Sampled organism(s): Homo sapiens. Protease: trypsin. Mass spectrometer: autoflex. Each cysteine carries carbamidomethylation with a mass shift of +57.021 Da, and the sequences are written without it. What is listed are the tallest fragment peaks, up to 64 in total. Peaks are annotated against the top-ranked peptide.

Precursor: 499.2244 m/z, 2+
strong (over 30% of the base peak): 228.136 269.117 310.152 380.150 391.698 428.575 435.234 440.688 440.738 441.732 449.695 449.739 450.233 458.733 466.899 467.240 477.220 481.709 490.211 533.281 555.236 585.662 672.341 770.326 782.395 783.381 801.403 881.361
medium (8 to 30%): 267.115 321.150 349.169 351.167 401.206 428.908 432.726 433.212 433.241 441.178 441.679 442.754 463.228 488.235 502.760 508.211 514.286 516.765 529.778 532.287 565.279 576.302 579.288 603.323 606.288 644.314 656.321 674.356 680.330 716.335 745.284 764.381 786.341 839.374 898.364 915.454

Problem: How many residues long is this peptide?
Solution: 8 amino acid residues.

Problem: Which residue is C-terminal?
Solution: K, lysine.

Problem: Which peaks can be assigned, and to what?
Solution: [(532.287, "y4"), (603.323, "y5"), (770.326, "y6"), (898.364, "y7"), (449.695, "y7^2"), (228.136, "b2"), (514.286, "y4-H2O"), (672.341, "y6-H3PO4"), (881.361, "y7-NH3"), (440.688, "y7-H2O^2"), (441.178, "y7-NH3^2"), (606.288, "b6-H3PO4"), (450.233, "prec-H3PO4^2"), (310.152, "int. ATH")]

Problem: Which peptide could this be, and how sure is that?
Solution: VQS(+79.97)ATHFK [0.95]

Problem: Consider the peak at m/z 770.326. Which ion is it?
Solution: m/z 770.326 corresponds to y6, i.e. the last 6 residues (SATHFK), charge 1+.